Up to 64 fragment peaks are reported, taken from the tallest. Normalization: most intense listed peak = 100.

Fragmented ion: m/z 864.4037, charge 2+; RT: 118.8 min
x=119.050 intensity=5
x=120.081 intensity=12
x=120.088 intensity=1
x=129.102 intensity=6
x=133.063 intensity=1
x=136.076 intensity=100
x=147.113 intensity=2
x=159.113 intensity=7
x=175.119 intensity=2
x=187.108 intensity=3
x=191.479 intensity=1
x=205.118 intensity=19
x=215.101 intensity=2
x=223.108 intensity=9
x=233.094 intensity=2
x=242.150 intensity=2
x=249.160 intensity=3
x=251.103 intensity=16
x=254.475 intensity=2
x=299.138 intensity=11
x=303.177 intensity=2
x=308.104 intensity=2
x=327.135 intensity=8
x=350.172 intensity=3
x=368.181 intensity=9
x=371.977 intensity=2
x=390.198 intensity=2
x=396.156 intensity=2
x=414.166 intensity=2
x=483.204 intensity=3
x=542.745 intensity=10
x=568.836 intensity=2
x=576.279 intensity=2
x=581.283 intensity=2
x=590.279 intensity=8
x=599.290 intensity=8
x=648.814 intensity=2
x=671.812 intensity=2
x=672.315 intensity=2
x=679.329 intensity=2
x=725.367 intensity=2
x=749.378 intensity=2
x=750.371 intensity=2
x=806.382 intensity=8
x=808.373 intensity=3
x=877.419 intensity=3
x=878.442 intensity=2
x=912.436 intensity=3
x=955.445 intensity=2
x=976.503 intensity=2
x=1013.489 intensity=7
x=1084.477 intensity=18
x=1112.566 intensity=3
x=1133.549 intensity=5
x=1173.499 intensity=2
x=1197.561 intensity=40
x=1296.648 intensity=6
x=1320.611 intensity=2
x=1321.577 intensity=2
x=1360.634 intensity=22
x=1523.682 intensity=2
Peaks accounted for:
205.118 y2 +SV
368.181 y3 +Y
483.204 b4
679.329 b6 +PV
808.373 b7 +E
955.445 b8 +F
1084.477 b9 +E
542.745 b9++
1197.561 b10 +L
599.290 b10++
1360.634 b11 +Y
1523.682 b12 +Y
187.108 y2-H2O
350.172 y3-H2O
590.279 b10-H2O++
671.812 b11-H2O++
223.108 int YS-CO
233.094 int YS-H2O
251.103 int YS
299.138 int YY-CO
327.135 int YY
396.156 int YYS-H2O
414.166 int YYS
120.081 imm(F)
136.076 imm(Y)
672.315 b11-H2O++ isotope
Proposed peptide: M(ox)TPHPVEFELYYSV
Posterior probability: 95%
Close rivals: n/a
Modifications: oxidation on M1
Molecular formula: C81H114N16O24S
Theoretical neutral mass: 1726.7913 Da
Intensity explained: 76%
Cleavages seen: 8 of 13
Source protein: Glutamine synthetase (glnA, P0A9C7)

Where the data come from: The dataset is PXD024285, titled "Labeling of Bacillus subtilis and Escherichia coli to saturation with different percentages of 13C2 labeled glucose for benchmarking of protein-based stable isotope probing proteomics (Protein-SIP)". The study's record names Escherichia coli and Bacillus subtilis subsp. subtilis 6051-HGW. Cell pellets lysed in SDS/DTT buffer at 95 °C, FASP tryptic digestion; 400-800 ng peptides on C18 precolumn and 50 cm PepMap C18 column, 140 min gradient, Q Exactive Plus, MS1 resolution 70,000, data-dependent MS/MS. Sample details: strain: K12; material: cells; medium: M9 minimal medium with glucose; treatment: glucose-2-13C labeling; dose: 0% 13C2 glucose (natural abundance). The proteins had been digested by trypsin. The instrument was Q Exactive Plus, and the fragmentation method was HCD.